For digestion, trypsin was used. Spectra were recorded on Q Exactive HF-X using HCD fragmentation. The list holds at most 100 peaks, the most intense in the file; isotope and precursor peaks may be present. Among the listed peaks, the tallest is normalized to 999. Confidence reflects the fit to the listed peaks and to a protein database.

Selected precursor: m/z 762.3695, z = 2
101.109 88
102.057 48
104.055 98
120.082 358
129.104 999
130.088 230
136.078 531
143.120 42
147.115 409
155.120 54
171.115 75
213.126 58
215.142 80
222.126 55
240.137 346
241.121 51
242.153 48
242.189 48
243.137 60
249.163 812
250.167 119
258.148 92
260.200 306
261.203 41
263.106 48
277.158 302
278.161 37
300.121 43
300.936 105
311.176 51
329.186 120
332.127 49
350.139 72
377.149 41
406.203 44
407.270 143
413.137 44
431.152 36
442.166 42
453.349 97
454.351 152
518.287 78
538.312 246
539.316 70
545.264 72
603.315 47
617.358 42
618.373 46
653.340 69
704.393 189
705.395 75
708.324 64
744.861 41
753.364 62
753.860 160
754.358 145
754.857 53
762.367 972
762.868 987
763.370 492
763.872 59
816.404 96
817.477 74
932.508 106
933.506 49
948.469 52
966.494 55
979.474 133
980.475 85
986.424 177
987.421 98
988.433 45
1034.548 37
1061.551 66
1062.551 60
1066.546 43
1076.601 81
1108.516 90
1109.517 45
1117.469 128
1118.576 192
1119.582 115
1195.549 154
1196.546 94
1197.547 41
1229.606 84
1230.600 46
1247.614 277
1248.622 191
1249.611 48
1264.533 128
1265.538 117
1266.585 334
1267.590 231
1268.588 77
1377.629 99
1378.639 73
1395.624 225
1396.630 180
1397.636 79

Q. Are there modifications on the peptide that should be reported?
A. Nope.

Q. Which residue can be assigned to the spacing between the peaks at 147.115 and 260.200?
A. They sit 113.085 apart, and that matches leucine or isoleucine (L/I) (residue mass 113.084).

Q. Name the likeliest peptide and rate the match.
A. KEASEYYDMFLK
Confidence: 99%

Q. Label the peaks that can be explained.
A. 101.109 = a1; 102.057 = E immonium; 104.055 = M immonium; 120.082 = F immonium; 129.104 = y1-H2O; 130.088 = y1-NH3; 136.078 = Y immonium; 147.115 = y1; 240.137 = b2-H2O; 241.121 = b2-NH3; 242.189 = y2-H2O; 258.148 = b2; 260.200 = y2; 261.203 = y2 M+1; 311.176 = b3-H2O; 329.186 = b3; 407.270 = y3; 442.166 = int. YYD; 538.312 = y4; 539.316 = y4 M+1; 545.264 = b5; 653.340 = y5; 708.324 = b6; 753.364 = precursor-H2O^2; 753.860 = precursor-NH3^2; 754.358 = precursor-NH3^2 M+1; 754.857 = precursor-NH3^2 M+2; 762.367 = precursor^2; 762.868 = precursor^2 M+1; 763.370 = precursor^2 M+2; 763.872 = precursor^2 M+3; 816.404 = y6; 979.474 = y7; 980.475 = y7 M+1; 986.424 = b8; 987.421 = b8 M+1; 1108.516 = y8; 1109.517 = y8 M+1; 1117.469 = b9; 1195.549 = y9; 1196.546 = y9 M+1; 1197.547 = y9 M+2; 1264.533 = b10; 1265.538 = b10 M+1; 1266.585 = y10; 1267.590 = y10 M+1; 1268.588 = y10 M+2; 1377.629 = b11; 1378.639 = b11 M+1; 1395.624 = y11; 1396.630 = y11 M+1; 1397.636 = y11 M+2
Apparently also in the isolation window: YLEGEDISVEELK [z=2] - 277.158 = b2; 406.203 = b3; 518.287 = y4; 617.358 = y5; 704.393 = y6; 817.477 = y7; 932.508 = y8; 1061.551 = y9; 1118.576 = y10; 1247.614 = y11